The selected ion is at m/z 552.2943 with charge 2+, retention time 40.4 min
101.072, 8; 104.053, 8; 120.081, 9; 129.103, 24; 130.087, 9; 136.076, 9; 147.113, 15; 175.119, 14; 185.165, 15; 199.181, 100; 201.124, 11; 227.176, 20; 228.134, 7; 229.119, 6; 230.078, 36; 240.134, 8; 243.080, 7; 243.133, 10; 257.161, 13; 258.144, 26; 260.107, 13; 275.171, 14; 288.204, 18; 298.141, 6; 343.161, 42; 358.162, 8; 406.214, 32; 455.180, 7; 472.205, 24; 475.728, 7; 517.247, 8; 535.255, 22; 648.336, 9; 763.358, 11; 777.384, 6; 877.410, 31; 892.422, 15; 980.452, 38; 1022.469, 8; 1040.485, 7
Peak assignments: 101.07: imm(Q); 104.05: imm(M); 129.10: y1-18; 130.09: y1-17; 147.11: y1; 199.18: a2; 201.12: internal DI-28; 227.18: b2; 228.13: internal LN; 229.12: internal DI; 230.08: internal ND; 243.13: internal IE; 257.16: y2-18; 258.14: y2-17; 260.11: internal MQ; 275.17: y2; 343.16: internal LND; 358.16: internal DIE; 406.21: y3; 472.21: internal NDIE; 517.25: y4-18; 535.26: y4; 648.34: y5; 763.36: y6; 877.41: y7
Proposed sequence: LLNDIEMQK, probability 99%
PTMs: none | Error: +4.3 ppm | Explained intensity: 74% | Neutral mass: 1102.574 Da

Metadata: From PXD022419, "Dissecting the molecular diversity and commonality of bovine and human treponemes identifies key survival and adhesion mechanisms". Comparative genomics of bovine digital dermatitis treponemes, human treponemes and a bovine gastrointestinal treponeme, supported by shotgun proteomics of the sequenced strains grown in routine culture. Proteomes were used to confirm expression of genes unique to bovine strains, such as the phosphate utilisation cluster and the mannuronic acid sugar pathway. Recorded for this sample: material: cell pellet. Peptides were generated by digestion with trypsin. Instrument = Q Exactive.